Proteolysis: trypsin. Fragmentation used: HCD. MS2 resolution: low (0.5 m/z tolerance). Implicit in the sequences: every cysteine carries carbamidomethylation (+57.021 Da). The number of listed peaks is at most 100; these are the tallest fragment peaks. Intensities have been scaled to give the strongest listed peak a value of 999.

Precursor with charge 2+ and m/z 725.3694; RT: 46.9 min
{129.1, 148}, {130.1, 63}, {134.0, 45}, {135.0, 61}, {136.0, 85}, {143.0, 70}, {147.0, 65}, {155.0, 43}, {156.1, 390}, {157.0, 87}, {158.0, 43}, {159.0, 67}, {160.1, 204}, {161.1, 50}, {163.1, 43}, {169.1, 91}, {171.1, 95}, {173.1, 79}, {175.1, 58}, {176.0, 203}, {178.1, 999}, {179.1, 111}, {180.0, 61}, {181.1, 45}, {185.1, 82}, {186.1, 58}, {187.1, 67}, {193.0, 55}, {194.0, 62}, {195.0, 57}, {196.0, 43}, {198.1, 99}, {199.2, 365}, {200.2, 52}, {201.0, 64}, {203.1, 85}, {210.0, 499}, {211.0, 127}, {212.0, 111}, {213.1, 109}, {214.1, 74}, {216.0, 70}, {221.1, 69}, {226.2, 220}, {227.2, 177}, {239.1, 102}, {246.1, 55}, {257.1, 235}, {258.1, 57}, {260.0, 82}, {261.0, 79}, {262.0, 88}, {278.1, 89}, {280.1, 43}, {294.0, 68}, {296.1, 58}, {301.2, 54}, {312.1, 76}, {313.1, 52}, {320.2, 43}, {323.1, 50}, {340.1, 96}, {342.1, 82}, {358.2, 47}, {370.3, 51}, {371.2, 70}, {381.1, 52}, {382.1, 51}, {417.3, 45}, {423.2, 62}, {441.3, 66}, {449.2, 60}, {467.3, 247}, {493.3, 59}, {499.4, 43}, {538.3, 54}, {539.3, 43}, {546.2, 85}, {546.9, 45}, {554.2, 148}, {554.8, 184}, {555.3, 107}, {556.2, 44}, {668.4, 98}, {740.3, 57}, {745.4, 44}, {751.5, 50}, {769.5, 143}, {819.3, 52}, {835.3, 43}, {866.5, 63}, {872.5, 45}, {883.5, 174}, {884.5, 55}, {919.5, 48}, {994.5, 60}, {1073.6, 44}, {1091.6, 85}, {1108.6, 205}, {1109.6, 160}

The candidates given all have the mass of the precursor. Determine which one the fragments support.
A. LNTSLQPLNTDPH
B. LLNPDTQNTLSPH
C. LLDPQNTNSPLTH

C

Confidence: near certain, 99%
Labelled peaks:
- y1, 156.1
- a2, 199.2
- b2, 227.2
- y2-H2O, 239.1
- y2, 257.1
- b3, 342.1
- y3, 370.3
- y4-H2O, 449.2
- y4, 467.3
- y5, 554.2
- y10(2+), 554.8
- y6, 668.4
- y7-H2O, 751.5
- y7, 769.5
- y8-NH3, 866.5
- y8, 883.5
- y8 M+1, 884.5
- y9-NH3, 994.5
- y10-NH3, 1091.6
- y10, 1108.6
- y10 M+1, 1109.6